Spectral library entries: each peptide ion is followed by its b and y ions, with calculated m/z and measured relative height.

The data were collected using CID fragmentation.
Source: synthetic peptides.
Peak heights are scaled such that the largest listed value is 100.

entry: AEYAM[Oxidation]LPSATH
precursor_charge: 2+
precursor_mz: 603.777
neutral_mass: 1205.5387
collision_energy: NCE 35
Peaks
201.087; 5 (b2) / 257.124; 2 (y2) / 328.162; 3 (y3) / 364.150; 10 (b3) / 386.687; 5 (y7^2) /
415.194; 5 (y4) / 422.205; 2 (y8^2) / 435.187; 8 (b4) / 503.737; 100 (y9^2) / 512.246; 89 (y5) /
568.258; 9 (y10^2) / 582.223; 15 (b5) / 625.330; 31 (y6) / 695.307; 49 (b6) / 772.366; 34 (y7) /
792.360; 3 (b7) / 843.403; 26 (y8) / 879.392; 1 (b8) / 950.429; 2 (b9) / 1006.466; 17 (y9) /
1051.476; 2 (b10)
//

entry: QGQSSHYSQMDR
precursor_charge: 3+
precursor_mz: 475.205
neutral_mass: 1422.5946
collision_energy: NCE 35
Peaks
175.119; 6 (y1) / 290.146; 12 (y2) / 400.174; 12 (y6^2) / 421.186; 44 (y3) / 468.703; 12 (y7^2) /
512.219; 44 (y8^2) / 549.245; 19 (y4) / 555.735; 100 (y9^2) / 619.765; 12 (y10^2) / 636.277; 25 (y5) /
648.275; 12 (y11^2) / 799.340; 19 (y6)
//

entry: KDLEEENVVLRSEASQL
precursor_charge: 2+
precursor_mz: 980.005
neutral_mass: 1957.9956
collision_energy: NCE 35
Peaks
347.193; 2 (y3) / 357.213; 3 (b3) / 418.230; 3 (y4) / 486.256; 7 (b4) / 528.764; 1 (b9^2) /
585.306; 2 (b10^2) / 615.298; 8 (b5) / 634.304; 4 (y6) / 663.357; 3 (b11^2) / 706.873; 2 (b12^2) /
744.341; 12 (b6) / 771.394; 22 (b13^2) / 790.405; 57 (y7) / 806.912; 36 (b14^2) / 850.429; 19 (b15^2) /
858.384; 14 (b7) / 903.489; 55 (y8) / 914.458; 100 (b16^2) / 915.958; 16 (y16^2) / 957.452; 34 (b8) /
1002.558; 66 (y9) / 1056.521; 32 (b9) / 1101.626; 15 (y10) / 1169.605; 28 (b10) / 1215.669; 36 (y11) /
1325.706; 26 (b11) / 1344.712; 27 (y12) / 1412.738; 6 (b12) / 1473.754; 24 (y13) / 1541.781; 16 (b13) /
1602.797; 11 (y14) / 1612.818; 14 (b14) / 1699.850; 5 (b15) / 1715.881; 12 (y15) / 1830.908; 9 (y16)
//

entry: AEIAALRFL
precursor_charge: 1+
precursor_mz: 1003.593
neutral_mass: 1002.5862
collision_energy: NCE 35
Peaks
314.171; 2 (b3) / 385.208; 3 (b4) / 435.271; 3 (y3) / 456.245; 9 (b5) / 548.355; 2 (y4) /
569.329; 5 (b6) / 619.393; 3 (y5) / 690.430; 11 (y6) / 725.430; 39 (b7) / 803.514; 100 (y7) /
872.499; 13 (b8)
//

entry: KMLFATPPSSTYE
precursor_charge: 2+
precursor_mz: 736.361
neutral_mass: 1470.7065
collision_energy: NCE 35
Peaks
311.124; 6 (y2) / 373.227; 2 (b3) / 499.203; 2 (y4) / 520.295; 5 (b4) / 581.302; 2 (b11^2) /
591.332; 17 (b5) / 662.834; 21 (b12^2) / 683.288; 2 (y6) / 692.380; 94 (b6) / 780.341; 100 (y7) /
789.433; 2 (b7) / 881.389; 17 (y8) / 952.426; 6 (y9) / 973.518; 4 (b9) / 1060.550; 4 (b10) /
1099.494; 6 (y10) / 1161.597; 13 (b11) / 1212.578; 1 (y11) / 1324.661; 3 (b12)
//

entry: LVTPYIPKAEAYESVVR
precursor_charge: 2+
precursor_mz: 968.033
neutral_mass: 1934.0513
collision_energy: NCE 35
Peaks
460.288; 2 (y4) / 574.324; 3 (b5) / 589.330; 1 (y5) / 624.833; 4 (y11^2) / 681.375; 2 (y12^2) /
687.408; 7 (b6) / 752.394; 2 (y6) / 762.906; 1 (y13^2) / 811.433; 39 (y14^2) / 823.431; 3 (y7) /
861.957; 29 (y15^2) / 911.491; 2 (y16^2) / 912.555; 2 (b8) / 952.473; 6 (y8) / 1023.511; 6 (y9) /
1151.605; 3 (y10) / 1248.658; 100 (y11) / 1361.742; 5 (y12) / 1475.778; 1 (b13) / 1524.806; 2 (y13) /
1621.858; 9 (y14) / 1722.906; 1 (y15) / 1760.947; 2 (b16)
//

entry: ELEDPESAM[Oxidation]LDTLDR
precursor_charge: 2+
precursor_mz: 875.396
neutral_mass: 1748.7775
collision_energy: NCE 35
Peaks
290.146; 6 (y2) / 372.177; 3 (b3) / 403.230; 7 (y3) / 487.203; 11 (b4) / 504.278; 25 (y4) /
584.256; 1 (b5) / 619.305; 34 (y5) / 632.298; 100 (y11^2) / 689.811; 19 (y12^2) / 713.299; 10 (b6) /
732.389; 32 (y6) / 754.333; 16 (y13^2) / 800.331; 10 (b7) / 810.875; 4 (y14^2) / 879.424; 6 (y7) /
950.461; 35 (y8) / 1018.403; 9 (b9) / 1037.493; 58 (y9) / 1131.487; 9 (b10) / 1166.536; 8 (y10) /
1246.514; 9 (b11) / 1263.589; 91 (y11) / 1347.562; 3 (b12) / 1378.615; 25 (y12) / 1460.646; 4 (b13) /
1507.658; 4 (y13) / 1575.673; 3 (b14)
//

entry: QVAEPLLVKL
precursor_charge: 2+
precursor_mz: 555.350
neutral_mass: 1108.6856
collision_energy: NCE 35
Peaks
228.134; 3 (b2) / 260.197; 19 (y2) / 341.747; 2 (y6^2) / 359.265; 5 (y3) / 406.268; 2 (y7^2) /
428.214; 1 (b4) / 441.787; 3 (y8^2) / 472.349; 4 (y4) / 489.803; 100 (b9^2) / 491.321; 2 (y9^2) /
525.267; 5 (b5) / 682.486; 28 (y6) / 751.435; 2 (b7) / 811.529; 2 (y7) / 850.503; 9 (b8) /
882.566; 10 (y8) / 978.598; 3 (b9)
//